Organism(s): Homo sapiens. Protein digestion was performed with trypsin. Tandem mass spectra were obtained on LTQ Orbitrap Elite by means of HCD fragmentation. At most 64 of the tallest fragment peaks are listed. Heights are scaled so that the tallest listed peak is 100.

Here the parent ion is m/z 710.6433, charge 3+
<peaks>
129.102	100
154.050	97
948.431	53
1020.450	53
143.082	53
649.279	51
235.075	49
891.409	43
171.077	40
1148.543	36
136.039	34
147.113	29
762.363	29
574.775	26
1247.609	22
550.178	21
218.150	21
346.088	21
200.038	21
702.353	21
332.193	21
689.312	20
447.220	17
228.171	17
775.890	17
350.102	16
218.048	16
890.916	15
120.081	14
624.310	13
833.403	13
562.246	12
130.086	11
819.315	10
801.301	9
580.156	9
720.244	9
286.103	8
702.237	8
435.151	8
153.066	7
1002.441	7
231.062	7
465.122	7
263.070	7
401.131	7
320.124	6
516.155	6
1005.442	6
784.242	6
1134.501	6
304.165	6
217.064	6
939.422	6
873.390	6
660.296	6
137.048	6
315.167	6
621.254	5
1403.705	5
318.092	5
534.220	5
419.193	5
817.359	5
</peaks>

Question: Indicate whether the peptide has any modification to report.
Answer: Yes, it carries oxidation on M2.

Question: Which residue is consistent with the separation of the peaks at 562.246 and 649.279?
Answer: The gap amounts to 87.033; the matching residue is serine (S) at residue mass 87.032.

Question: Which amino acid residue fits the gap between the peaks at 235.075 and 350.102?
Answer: Gap of 115.027 observed, consistent with residue mass 115.027 for aspartate (D).

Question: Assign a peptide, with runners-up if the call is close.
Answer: SM(ox)DDDFGVVKEEISDDNAK
Certainty: 99%

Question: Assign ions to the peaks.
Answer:
- y1, 147.113
- y2, 218.150
- y3, 332.193
- y4, 447.220
- y5, 562.246
- y6, 649.279
- y7, 762.363
- y8, 891.409
- y9, 1020.450
- y10, 1148.543
- y10²⁺, 574.775
- y11, 1247.609
- y11²⁺, 624.310
- y13, 1403.705
- y13²⁺, 702.353
- y14²⁺, 775.890
- y15²⁺, 833.403
- y16²⁺, 890.916
- y17²⁺, 948.431
- b2, 235.075
- b3, 350.102
- b5, 580.156
- b7, 784.242
- y1-H2O, 129.102
- y1-NH3, 130.086
- y3-NH3, 315.167
- y8-H2O, 873.390
- y9-H2O, 1002.441
- y17-H2O²⁺, 939.422
- b2-CH4SO, 171.077
- b2-H2O, 217.064
- b3-CH4SO, 286.103
- b4-CH4SO, 401.131
- b5-CH4SO, 516.155
- b7-CH4SO, 720.244
- b8-CH4SO, 819.315
- precursor-CH4SO³⁺, 689.312
- internal VK, 228.171
- internal DD, 231.062
- internal M(ox)D, 263.070
- internal FGV, 304.165
- internal SDD, 318.092
- internal DFG, 320.124
- internal DDD, 346.088
- internal DFGV, 419.193
- internal DDFG, 435.151
- imm F, 120.081

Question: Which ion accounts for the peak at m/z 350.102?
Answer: The ion observed at m/z 350.102 is b3. It represents the first 3 residues (SMD), charge 1+.